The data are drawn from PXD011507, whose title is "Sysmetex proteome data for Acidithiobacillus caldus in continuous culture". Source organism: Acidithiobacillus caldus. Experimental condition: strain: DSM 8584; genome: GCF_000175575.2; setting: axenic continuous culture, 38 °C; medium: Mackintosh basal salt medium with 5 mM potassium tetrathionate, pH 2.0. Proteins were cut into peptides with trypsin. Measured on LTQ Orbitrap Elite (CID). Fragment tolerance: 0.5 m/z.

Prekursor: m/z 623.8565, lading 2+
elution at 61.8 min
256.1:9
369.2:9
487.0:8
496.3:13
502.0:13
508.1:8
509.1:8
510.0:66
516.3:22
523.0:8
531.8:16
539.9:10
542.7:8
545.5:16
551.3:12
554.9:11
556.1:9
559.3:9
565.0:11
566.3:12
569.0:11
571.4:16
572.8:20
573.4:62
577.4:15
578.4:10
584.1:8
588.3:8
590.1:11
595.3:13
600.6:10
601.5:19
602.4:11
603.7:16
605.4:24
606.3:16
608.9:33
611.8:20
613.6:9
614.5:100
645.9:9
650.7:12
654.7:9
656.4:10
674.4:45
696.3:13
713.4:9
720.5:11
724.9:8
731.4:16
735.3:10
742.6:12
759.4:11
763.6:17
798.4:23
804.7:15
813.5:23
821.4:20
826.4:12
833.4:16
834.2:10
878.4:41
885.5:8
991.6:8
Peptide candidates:
#1 AIALGFTGPMLR, probability 99%
Error: +6.5 ppm | Matched intensity: 36% | Cleavages seen: 7 of 11 | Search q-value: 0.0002 | Protein's organism: Acidithiobacillus caldus | Neutral mass: 1245.698 Da | Residues the ladder does not order: T7-G8, P9-R12
Peak assignments:
  256.1 b3
  369.2 b4
  496.3 y9²⁺
  516.3 y4
  531.8 y10²⁺
  573.4 b6 or y5
  588.3 y11²⁺
  614.5 parent-H2O²⁺
  656.4 b7-H2O or y6-H2O
  674.4 y6
  713.4 b8-H2O
  731.4 b8
  821.4 y7
  878.4 y8
  991.6 y9